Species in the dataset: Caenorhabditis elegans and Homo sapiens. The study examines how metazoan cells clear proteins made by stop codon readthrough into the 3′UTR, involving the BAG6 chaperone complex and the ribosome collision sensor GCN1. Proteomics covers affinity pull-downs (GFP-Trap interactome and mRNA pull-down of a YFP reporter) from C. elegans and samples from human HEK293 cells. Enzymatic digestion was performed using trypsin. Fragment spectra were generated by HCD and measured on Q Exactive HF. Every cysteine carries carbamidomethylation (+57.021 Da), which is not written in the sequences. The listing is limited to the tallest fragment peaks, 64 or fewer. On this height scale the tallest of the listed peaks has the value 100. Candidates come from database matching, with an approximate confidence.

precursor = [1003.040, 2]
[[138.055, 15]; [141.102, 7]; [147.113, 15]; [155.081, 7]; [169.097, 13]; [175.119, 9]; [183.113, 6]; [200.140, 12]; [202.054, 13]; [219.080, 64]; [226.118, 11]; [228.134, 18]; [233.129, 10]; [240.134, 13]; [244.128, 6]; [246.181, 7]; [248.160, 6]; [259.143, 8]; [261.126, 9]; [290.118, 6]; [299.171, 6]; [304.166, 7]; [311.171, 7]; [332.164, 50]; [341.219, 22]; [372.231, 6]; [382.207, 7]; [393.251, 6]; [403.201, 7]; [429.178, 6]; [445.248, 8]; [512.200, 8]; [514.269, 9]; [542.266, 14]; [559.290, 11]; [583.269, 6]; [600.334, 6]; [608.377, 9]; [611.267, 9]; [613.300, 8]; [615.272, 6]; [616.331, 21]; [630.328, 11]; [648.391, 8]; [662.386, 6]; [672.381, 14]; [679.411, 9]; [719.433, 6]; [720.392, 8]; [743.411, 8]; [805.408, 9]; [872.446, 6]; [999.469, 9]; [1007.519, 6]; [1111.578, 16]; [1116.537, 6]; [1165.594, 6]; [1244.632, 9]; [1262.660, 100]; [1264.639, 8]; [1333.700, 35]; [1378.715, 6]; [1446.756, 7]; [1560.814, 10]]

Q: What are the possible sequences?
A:
  AM(ox)ILNLAPSASSNATTTVVK	99%

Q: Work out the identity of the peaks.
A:
m/z 141.102: internal-AP-CO
m/z 147.113: y1+
m/z 155.081: b2-CH4SO+
m/z 169.097: internal-AP
m/z 200.140: internal-LN-CO
m/z 219.080: b2+
m/z 228.134: internal-LN
m/z 246.181: y2+
m/z 261.126: internal-M(ox)I
m/z 299.171: internal-NLA
m/z 304.166: a3+
m/z 332.164: b3+
m/z 341.219: internal-ILN
m/z 445.248: b4+
m/z 542.266: b5-NH3+
m/z 559.290: b5+
m/z 608.377: b6-CH4SO+
m/z 648.391: y6+
m/z 672.381: b6+
m/z 679.411: b7-CH4SO+
m/z 719.433: y7+
m/z 743.411: b7+
m/z 1165.594: y12+
m/z 1244.632: y13-H2O+
m/z 1262.660: y13+
m/z 1333.700: y14+
m/z 1560.814: y16+